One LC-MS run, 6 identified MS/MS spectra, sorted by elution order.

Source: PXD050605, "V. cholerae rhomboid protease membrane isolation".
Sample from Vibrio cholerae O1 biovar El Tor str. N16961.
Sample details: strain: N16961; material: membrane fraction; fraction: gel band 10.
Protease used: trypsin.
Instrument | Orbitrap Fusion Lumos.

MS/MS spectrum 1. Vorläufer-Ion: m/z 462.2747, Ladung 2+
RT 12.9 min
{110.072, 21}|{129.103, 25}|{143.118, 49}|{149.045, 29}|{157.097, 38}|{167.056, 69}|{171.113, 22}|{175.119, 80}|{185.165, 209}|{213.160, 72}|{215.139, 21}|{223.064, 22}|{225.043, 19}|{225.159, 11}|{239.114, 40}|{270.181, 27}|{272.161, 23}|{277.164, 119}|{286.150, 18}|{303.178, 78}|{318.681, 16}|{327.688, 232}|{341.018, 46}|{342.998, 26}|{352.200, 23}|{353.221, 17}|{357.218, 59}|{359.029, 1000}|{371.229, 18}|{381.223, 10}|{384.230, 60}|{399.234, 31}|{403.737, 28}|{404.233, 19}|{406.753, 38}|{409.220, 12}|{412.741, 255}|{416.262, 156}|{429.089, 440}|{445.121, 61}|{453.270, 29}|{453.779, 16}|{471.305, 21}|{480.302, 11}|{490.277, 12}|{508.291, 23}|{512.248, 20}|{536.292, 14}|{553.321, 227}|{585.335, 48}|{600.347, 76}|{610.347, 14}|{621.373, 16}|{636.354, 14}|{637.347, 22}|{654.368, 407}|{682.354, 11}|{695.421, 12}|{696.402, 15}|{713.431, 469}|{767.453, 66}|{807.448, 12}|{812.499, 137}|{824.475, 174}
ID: VGITHIQR [near certain]
Formula: C40H70N14O11 | Precursor error: -0.0 ppm | Source protein: Uncharacterized protein (VC_A0935, Q9KL14) | Taxon: Vibrio cholerae
Ion assignments:
{110.072, 21} (Imm-H)|{129.103, 25} (a2)|{143.118, 49} (GI-28 internal)|{149.045, 29} (none)|{157.097, 38} (b2)|{167.056, 69} (none)|{171.113, 22} (GI internal)|{175.119, 80} (y1)|{185.165, 209} (none)|{213.160, 72} (none)|{215.139, 21} (IT internal)|{223.064, 22} (none)|{225.043, 19} (none)|{225.159, 11} (none)|{239.114, 40} (TH internal)|{270.181, 27} (b3)|{272.161, 23} (GIT internal)|{277.164, 119} (y4^2+)|{286.150, 18} (y2-17)|{303.178, 78} (y2)|{318.681, 16} (y5-18^2+)|{327.688, 232} (y5^2+)|{341.018, 46} (none)|{342.998, 26} (none)|{352.200, 23} (ITH internal)|{353.221, 17} (b4-18)|{357.218, 59} (none)|{359.029, 1000} (none)|{371.229, 18} (b4)|{381.223, 10} (none)|{384.230, 60} (y6^2+)|{399.234, 31} (y3-17)|{403.737, 28} (y7-18^2+)|{404.233, 19} (none)|{406.753, 38} (none)|{409.220, 12} (GITH internal)|{412.741, 255} (y7^2+)|{416.262, 156} (y3)|{429.089, 440} (none)|{445.121, 61} (none)|{453.270, 29} (p-18^2+)|{453.779, 16} (none)|{471.305, 21} (none)|{480.302, 11} (none)|{490.277, 12} (b5-18)|{508.291, 23} (b5)|{512.248, 20} (none)|{536.292, 14} (y4-17)|{553.321, 227} (y4)|{585.335, 48} (none)|{600.347, 76} (none)|{610.347, 14} (none)|{621.373, 16} (b6)|{636.354, 14} (y5-18)|{637.347, 22} (y5-17)|{654.368, 407} (y5)|{682.354, 11} (none)|{695.421, 12} (none)|{696.402, 15} (none)|{713.431, 469} (none)|{767.453, 66} (y6)|{807.448, 12} (y7-17)|{812.499, 137} (none)|{824.475, 174} (y7)

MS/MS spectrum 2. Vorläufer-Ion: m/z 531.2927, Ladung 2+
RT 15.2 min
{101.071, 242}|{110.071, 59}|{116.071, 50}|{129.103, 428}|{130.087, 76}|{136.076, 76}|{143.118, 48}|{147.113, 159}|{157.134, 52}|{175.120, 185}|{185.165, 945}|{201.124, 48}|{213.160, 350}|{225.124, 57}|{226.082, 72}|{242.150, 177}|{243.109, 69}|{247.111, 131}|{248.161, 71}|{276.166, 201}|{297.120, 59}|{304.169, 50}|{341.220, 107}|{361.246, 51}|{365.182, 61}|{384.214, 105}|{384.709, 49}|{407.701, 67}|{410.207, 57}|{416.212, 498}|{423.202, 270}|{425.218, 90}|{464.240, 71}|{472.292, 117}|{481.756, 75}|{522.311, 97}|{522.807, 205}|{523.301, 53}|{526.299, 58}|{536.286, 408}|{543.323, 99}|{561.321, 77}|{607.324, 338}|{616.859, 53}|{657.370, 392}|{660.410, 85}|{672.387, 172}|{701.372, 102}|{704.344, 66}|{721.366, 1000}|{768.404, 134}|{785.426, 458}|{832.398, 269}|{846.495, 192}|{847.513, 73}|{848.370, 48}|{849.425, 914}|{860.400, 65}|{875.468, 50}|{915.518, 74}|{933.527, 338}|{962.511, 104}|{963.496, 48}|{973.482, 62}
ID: VLQNALM(ox)TR [near certain]
Formula: C44H80N14O14S | Precursor error: +0.9 ppm | Source protein: Thiol peroxidase (tpx, P0C6P9) | Taxon: Vibrio cholerae
Ion assignments:
{101.071, 242} (Imm-Q)|{110.071, 59} (none)|{116.071, 50} (none)|{129.103, 428} (none)|{130.087, 76} (none)|{136.076, 76} (none)|{143.118, 48} (none)|{147.113, 159} (none)|{157.134, 52} (none)|{175.120, 185} (y1)|{185.165, 945} (a2)|{201.124, 48} (none)|{213.160, 350} (b2)|{225.124, 57} (none)|{226.082, 72} (none)|{242.150, 177} (LQ internal)|{243.109, 69} (QN internal)|{247.111, 131} (none)|{248.161, 71} (none)|{276.166, 201} (y2)|{297.120, 59} (none)|{304.169, 50} (y5^2+)|{341.220, 107} (b3)|{361.246, 51} (none)|{365.182, 61} (none)|{384.214, 105} (none)|{384.709, 49} (none)|{407.701, 67} (none)|{410.207, 57} (none)|{416.212, 498} (y7-18^2+)|{423.202, 270} (y3)|{425.218, 90} (y7^2+)|{464.240, 71} (none)|{472.292, 117} (y4-64)|{481.756, 75} (y8^2+)|{522.311, 97} (none)|{522.807, 205} (none)|{523.301, 53} (none)|{526.299, 58} (b5)|{536.286, 408} (y4)|{543.323, 99} (y5-64)|{561.321, 77} (none)|{607.324, 338} (y5)|{616.859, 53} (none)|{657.370, 392} (y6-64)|{660.410, 85} (none)|{672.387, 172} (none)|{701.372, 102} (none)|{704.344, 66} (y6-17)|{721.366, 1000} (y6)|{768.404, 134} (b7-18)|{785.426, 458} (y7-64)|{832.398, 269} (y7-17)|{846.495, 192} (none)|{847.513, 73} (none)|{848.370, 48} (none)|{849.425, 914} (y7)|{860.400, 65} (none)|{875.468, 50} (none)|{915.518, 74} (none)|{933.527, 338} (none)|{962.511, 104} (y8)|{963.496, 48} (none)|{973.482, 62} (none)

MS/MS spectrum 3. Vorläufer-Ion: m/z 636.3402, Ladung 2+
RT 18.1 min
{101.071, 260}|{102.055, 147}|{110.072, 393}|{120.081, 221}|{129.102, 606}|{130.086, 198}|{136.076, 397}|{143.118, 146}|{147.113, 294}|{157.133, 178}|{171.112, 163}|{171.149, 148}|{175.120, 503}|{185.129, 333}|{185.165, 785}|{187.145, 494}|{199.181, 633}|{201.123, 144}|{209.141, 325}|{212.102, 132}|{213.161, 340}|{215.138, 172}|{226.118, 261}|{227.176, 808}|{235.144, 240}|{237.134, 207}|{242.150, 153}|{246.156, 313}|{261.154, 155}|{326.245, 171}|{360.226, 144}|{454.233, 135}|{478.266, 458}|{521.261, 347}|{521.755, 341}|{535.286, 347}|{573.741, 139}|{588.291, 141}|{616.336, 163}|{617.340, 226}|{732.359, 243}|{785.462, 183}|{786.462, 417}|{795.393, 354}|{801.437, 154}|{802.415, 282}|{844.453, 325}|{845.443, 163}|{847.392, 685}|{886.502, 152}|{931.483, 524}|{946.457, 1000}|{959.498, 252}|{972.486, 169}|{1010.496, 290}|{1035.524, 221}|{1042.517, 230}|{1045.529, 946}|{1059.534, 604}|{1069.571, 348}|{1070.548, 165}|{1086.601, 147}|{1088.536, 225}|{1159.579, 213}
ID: VLQETIEHFR [very likely]
Formula: C57H90N16O17 | Precursor error: -0.9 ppm | Source protein: Flagellar biosynthesis protein FlhF (VC_2068, Q9KQD2) | Taxon: Vibrio cholerae
Ion assignments:
{101.071, 260} (Imm-Q)|{102.055, 147} (Imm-E)|{110.072, 393} (Imm-H)|{120.081, 221} (Imm-F)|{129.102, 606} (none)|{130.086, 198} (none)|{136.076, 397} (none)|{143.118, 146} (none)|{147.113, 294} (none)|{157.133, 178} (none)|{171.112, 163} (none)|{171.149, 148} (none)|{175.120, 503} (y1)|{185.129, 333} (none)|{185.165, 785} (a2)|{187.145, 494} (none)|{199.181, 633} (none)|{201.123, 144} (none)|{209.141, 325} (none)|{212.102, 132} (none)|{213.161, 340} (b2)|{215.138, 172} (none)|{226.118, 261} (none)|{227.176, 808} (none)|{235.144, 240} (none)|{237.134, 207} (none)|{242.150, 153} (none)|{246.156, 313} (none)|{261.154, 155} (none)|{326.245, 171} (none)|{360.226, 144} (none)|{454.233, 135} (none)|{478.266, 458} (none)|{521.261, 347} (y8-18^2+)|{521.755, 341} (y8-17^2+)|{535.286, 347} (none)|{573.741, 139} (none)|{588.291, 141} (y4)|{616.336, 163} (none)|{617.340, 226} (none)|{732.359, 243} (none)|{785.462, 183} (none)|{786.462, 417} (none)|{795.393, 354} (none)|{801.437, 154} (none)|{802.415, 282} (none)|{844.453, 325} (none)|{845.443, 163} (none)|{847.392, 685} (none)|{886.502, 152} (none)|{931.483, 524} (none)|{946.457, 1000} (none)|{959.498, 252} (none)|{972.486, 169} (none)|{1010.496, 290} (none)|{1035.524, 221} (none)|{1042.517, 230} (none)|{1045.529, 946} (none)|{1059.534, 604} (y8)|{1069.571, 348} (none)|{1070.548, 165} (none)|{1086.601, 147} (none)|{1088.536, 225} (none)|{1159.579, 213} (none)

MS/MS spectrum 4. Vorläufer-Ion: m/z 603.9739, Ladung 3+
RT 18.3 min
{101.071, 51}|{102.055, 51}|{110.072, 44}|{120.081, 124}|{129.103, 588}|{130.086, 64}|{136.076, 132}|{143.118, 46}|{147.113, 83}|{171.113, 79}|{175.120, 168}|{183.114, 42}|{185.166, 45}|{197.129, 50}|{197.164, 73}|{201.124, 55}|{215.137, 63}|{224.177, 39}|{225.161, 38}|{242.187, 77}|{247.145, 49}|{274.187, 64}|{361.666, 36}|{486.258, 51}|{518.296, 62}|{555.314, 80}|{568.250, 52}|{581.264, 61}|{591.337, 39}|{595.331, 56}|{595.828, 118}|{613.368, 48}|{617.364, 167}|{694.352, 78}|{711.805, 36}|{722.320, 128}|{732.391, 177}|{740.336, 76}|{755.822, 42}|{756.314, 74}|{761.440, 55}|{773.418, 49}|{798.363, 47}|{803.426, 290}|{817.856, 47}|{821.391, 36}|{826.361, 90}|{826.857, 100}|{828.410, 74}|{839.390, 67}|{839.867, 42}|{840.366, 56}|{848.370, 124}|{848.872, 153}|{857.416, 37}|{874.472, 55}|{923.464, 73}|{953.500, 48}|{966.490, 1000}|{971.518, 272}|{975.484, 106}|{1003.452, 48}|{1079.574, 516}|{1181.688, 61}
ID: HGNTSAATVPTALDEAVR [very likely]
Formula: C75H124N24O28 | Precursor error: -1.0 ppm | Source protein: Beta-ketoacyl-[acyl-carrier-protein] synthase III 1 (fabH1, Q9KQH5) | Taxon: Vibrio cholerae
Ion assignments:
{101.071, 51} (none)|{102.055, 51} (Imm-E)|{110.072, 44} (Imm-H)|{120.081, 124} (none)|{129.103, 588} (none)|{130.086, 64} (none)|{136.076, 132} (none)|{143.118, 46} (none)|{147.113, 83} (none)|{171.113, 79} (none)|{175.120, 168} (y1)|{183.114, 42} (none)|{185.166, 45} (none)|{197.129, 50} (none)|{197.164, 73} (none)|{201.124, 55} (none)|{215.137, 63} (none)|{224.177, 39} (none)|{225.161, 38} (none)|{242.187, 77} (none)|{247.145, 49} (none)|{274.187, 64} (y2)|{361.666, 36} (b8-18^2+)|{486.258, 51} (y9^2+)|{518.296, 62} (none)|{555.314, 80} (none)|{568.250, 52} (b6)|{581.264, 61} (none)|{591.337, 39} (none)|{595.331, 56} (none)|{595.828, 118} (none)|{613.368, 48} (none)|{617.364, 167} (none)|{694.352, 78} (none)|{711.805, 36} (none)|{722.320, 128} (b8-18)|{732.391, 177} (none)|{740.336, 76} (b8)|{755.822, 42} (none)|{756.314, 74} (none)|{761.440, 55} (none)|{773.418, 49} (y7)|{798.363, 47} (none)|{803.426, 290} (none)|{817.856, 47} (none)|{821.391, 36} (b9-18)|{826.361, 90} (none)|{826.857, 100} (none)|{828.410, 74} (y17-17^2+)|{839.390, 67} (none)|{839.867, 42} (none)|{840.366, 56} (none)|{848.370, 124} (none)|{848.872, 153} (none)|{857.416, 37} (none)|{874.472, 55} (y8)|{923.464, 73} (none)|{953.500, 48} (y9-18)|{966.490, 1000} (none)|{971.518, 272} (y9)|{975.484, 106} (none)|{1003.452, 48} (none)|{1079.574, 516} (none)|{1181.688, 61} (none)
Further peaks fit a co-eluting peptide: KLYADVLTER, charge 2, m/z 604.34; its peaks: 242.187 b2, 518.296 y4, 617.364 y5, 732.391 y6, 803.426 y7, 966.490 y8, 1079.574 y9

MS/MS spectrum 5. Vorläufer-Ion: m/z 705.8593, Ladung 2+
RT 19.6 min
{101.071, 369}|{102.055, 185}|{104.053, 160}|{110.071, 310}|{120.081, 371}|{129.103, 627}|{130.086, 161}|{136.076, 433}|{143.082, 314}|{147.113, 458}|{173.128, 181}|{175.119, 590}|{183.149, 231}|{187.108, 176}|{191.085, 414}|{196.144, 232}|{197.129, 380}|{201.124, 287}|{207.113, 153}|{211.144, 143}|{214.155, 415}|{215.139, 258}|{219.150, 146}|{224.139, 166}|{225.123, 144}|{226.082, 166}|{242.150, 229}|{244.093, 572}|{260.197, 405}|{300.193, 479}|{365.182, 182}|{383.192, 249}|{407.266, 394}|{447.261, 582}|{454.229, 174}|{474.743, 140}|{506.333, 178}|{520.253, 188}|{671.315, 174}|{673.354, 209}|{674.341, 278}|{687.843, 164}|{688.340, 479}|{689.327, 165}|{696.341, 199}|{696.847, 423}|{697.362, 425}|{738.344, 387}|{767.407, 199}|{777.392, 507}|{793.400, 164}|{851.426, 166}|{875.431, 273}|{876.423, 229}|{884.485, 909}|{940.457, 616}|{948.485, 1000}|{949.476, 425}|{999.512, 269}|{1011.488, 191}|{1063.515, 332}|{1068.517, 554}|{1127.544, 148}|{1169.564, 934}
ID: QLTGAYGTVVMDR [near certain]
Formula: C60H99N17O20S | Precursor error: +4.8 ppm | Source protein: Glutamine--fructose-6-phosphate aminotransferase [isomerizing] (glmS, Q9KUM8) | Taxon: Vibrio cholerae
Ion assignments:
{101.071, 369} (a1)|{102.055, 185} (none)|{104.053, 160} (Imm-M)|{110.071, 310} (none)|{120.081, 371} (none)|{129.103, 627} (none)|{130.086, 161} (none)|{136.076, 433} (Imm-Y)|{143.082, 314} (none)|{147.113, 458} (none)|{173.128, 181} (none)|{175.119, 590} (y1)|{183.149, 231} (none)|{187.108, 176} (none)|{191.085, 414} (none)|{196.144, 232} (none)|{197.129, 380} (none)|{201.124, 287} (none)|{207.113, 153} (none)|{211.144, 143} (none)|{214.155, 415} (a2)|{215.139, 258} (none)|{219.150, 146} (none)|{224.139, 166} (b2-18)|{225.123, 144} (b2-17)|{226.082, 166} (none)|{242.150, 229} (b2)|{244.093, 572} (none)|{260.197, 405} (none)|{300.193, 479} (TVV internal)|{365.182, 182} (none)|{383.192, 249} (b4-17)|{407.266, 394} (none)|{447.261, 582} (none)|{454.229, 174} (b5-17)|{474.743, 140} (none)|{506.333, 178} (none)|{520.253, 188} (y4)|{671.315, 174} (none)|{673.354, 209} (none)|{674.341, 278} (none)|{687.843, 164} (none)|{688.340, 479} (none)|{689.327, 165} (none)|{696.341, 199} (none)|{696.847, 423} (p-18^2+)|{697.362, 425} (none)|{738.344, 387} (none)|{767.407, 199} (none)|{777.392, 507} (y7)|{793.400, 164} (none)|{851.426, 166} (none)|{875.431, 273} (none)|{876.423, 229} (none)|{884.485, 909} (none)|{940.457, 616} (y8)|{948.485, 1000} (none)|{949.476, 425} (none)|{999.512, 269} (none)|{1011.488, 191} (y9)|{1063.515, 332} (none)|{1068.517, 554} (y10)|{1127.544, 148} (none)|{1169.564, 934} (y11)
Further peaks fit a co-eluting peptide: SMQDPISDM(ox)LTR, charge 2, m/z 705.32; its peaks: 738.344 y6, 851.426 y7, 948.485 y8, 1063.515 y9

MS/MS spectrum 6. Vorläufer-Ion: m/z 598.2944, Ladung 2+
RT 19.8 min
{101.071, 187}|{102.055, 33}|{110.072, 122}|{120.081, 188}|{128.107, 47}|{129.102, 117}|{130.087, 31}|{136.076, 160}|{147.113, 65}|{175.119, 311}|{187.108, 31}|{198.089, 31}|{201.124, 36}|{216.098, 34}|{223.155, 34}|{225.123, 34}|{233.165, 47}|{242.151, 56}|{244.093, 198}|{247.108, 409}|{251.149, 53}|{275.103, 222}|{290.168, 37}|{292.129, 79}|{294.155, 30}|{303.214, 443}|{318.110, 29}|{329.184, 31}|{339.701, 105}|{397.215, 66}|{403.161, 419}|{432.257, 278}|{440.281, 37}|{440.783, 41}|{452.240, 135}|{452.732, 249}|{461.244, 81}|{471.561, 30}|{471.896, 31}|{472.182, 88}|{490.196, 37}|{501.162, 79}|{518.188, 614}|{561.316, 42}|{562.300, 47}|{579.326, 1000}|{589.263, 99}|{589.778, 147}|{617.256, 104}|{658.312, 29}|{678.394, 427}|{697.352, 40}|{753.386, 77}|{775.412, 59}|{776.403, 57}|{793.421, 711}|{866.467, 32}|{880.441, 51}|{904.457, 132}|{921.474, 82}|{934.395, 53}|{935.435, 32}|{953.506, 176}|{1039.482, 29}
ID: (pyro)-QYQDVFEKR [very likely]
Formula: C54H78N14O17 | Precursor error: +6.1 ppm | Source protein: Dihydrolipoyllysine-residue succinyltransferase component of 2-oxoglutarate dehydrogenase complex (VC_2086, Q9KQB4) | Taxon: Vibrio cholerae
Ion assignments:
{101.071, 187} (Imm-Q)|{102.055, 33} (Imm-E)|{110.072, 122} (none)|{120.081, 188} (Imm-F)|{128.107, 47} (none)|{129.102, 117} (none)|{130.087, 31} (none)|{136.076, 160} (Imm-Y)|{147.113, 65} (none)|{175.119, 311} (y1)|{187.108, 31} (none)|{198.089, 31} (none)|{201.124, 36} (none)|{216.098, 34} (QD-28 internal)|{223.155, 34} (none)|{225.123, 34} (none)|{233.165, 47} (none)|{242.151, 56} (none)|{244.093, 198} (QD internal)|{247.108, 409} (a2)|{251.149, 53} (none)|{275.103, 222} (b2)|{290.168, 37} (y4^2+)|{292.129, 79} (YQ internal)|{294.155, 30} (none)|{303.214, 443} (y2)|{318.110, 29} (none)|{329.184, 31} (none)|{339.701, 105} (y5^2+)|{397.215, 66} (y6^2+)|{403.161, 419} (b3)|{432.257, 278} (y3)|{440.281, 37} (none)|{440.783, 41} (none)|{452.240, 135} (y7-18^2+)|{452.732, 249} (y7-17^2+)|{461.244, 81} (y7^2+)|{471.561, 30} (none)|{471.896, 31} (none)|{472.182, 88} (none)|{490.196, 37} (a4)|{501.162, 79} (b4-17)|{518.188, 614} (b4)|{561.316, 42} (y4-18)|{562.300, 47} (y4-17)|{579.326, 1000} (y4)|{589.263, 99} (a5)|{589.778, 147} (p-17^2+)|{617.256, 104} (b5)|{658.312, 29} (none)|{678.394, 427} (y5)|{697.352, 40} (none)|{753.386, 77} (none)|{775.412, 59} (y6-18)|{776.403, 57} (none)|{793.421, 711} (y6)|{866.467, 32} (none)|{880.441, 51} (none)|{904.457, 132} (y7-17)|{921.474, 82} (y7)|{934.395, 53} (none)|{935.435, 32} (none)|{953.506, 176} (none)|{1039.482, 29} (none)